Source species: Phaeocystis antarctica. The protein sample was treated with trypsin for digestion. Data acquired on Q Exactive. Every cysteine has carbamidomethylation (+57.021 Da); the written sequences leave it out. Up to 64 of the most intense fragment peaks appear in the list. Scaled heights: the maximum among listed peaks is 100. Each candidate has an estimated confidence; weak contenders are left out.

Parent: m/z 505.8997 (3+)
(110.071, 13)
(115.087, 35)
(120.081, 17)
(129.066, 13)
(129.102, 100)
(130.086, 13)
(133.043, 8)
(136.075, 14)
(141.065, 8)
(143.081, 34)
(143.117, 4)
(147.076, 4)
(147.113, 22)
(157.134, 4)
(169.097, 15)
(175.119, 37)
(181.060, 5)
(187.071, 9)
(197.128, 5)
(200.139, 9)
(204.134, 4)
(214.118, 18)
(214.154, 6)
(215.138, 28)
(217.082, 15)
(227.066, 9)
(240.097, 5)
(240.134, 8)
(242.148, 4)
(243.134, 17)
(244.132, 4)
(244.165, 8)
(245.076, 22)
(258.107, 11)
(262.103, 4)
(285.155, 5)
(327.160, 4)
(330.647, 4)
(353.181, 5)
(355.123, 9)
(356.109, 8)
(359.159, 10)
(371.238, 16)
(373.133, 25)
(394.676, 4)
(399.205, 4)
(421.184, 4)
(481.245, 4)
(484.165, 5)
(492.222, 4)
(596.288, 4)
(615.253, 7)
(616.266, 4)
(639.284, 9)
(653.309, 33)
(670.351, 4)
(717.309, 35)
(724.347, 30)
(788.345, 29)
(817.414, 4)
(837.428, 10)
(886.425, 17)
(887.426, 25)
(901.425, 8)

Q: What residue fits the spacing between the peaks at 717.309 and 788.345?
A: The spacing comes out at 71.036. That corresponds to alanine (A), residue mass 71.037.

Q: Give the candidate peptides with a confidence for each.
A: IEDEQLAGGGM[+15.9949]SHR (99%)

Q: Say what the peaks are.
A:
- Imm-H, 110.071
- y1, 175.119
- a2, 215.138
- int(LAG), 242.148
- b2, 243.134
- y7-CH4SO²⁺, 327.160
- y6²⁺, 330.647
- int(DEQ-H2O), 355.123
- y7²⁺, 359.159
- int(DEQ), 373.133
- y8²⁺, 394.676
- y3, 399.205
- y6-CH4SO, 596.288
- y7-CH4SO, 653.309
- y7, 717.309
- y8-CH4SO, 724.347
- y8, 788.345
- y9-CH4SO, 837.428
- y9, 901.425

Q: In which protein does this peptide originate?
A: 4-hydroxy-tetrahydrodipicolinate reductase (PANT1444_LOCUS11339, A0A7S0ER89), residues 226 to 239.